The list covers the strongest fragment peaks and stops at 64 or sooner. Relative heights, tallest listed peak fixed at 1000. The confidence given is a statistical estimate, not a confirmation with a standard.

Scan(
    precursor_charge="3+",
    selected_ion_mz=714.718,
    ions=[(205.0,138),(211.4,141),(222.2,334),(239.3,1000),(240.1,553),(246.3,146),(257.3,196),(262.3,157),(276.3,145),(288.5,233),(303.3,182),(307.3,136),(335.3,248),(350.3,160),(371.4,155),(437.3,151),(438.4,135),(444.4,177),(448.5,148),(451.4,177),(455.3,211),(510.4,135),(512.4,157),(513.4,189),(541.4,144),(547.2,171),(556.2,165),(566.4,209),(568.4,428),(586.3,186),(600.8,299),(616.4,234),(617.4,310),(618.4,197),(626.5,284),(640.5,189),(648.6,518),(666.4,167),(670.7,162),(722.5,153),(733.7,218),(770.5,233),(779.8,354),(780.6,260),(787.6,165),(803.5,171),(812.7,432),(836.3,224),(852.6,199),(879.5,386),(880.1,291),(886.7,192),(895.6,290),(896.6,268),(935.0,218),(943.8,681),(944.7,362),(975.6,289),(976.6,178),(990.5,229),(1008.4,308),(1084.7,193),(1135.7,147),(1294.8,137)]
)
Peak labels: [(262.3, "y2 +SR"), (640.5, "y5 +QHL"), (895.6, "y7 +VR"), (448.5, "y7 2+"), (779.8, "y12 2+"), (836.3, "y13 2+ +L"), (879.5, "y14 2+ +S"), (943.8, "y15 2+ +Q"), (990.5, "b8"), (239.3, "b2-H2O"), (975.6, "b16-H2O 2+"), (512.4, "y4 or y8 2+")]
Candidate: QKQSLEYLEQVRQHLSR
Conf.: 99%
Competing matches: none in contention
Chemical formula: C92H152N30O29 | Matched intensity: 26% | Precursor neutral mass: 2141.132 Da | Residues the ladder does not order: Q1-K2, E6-L8, E9-Q10, V11-R12, Q13-L15, S16-R17

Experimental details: Species: Gallus gallus. The digesting enzyme was trypsin. What were the spectra measured on? LTQ Orbitrap Velos. Expect fragment mass errors of up to 0.5 m/z.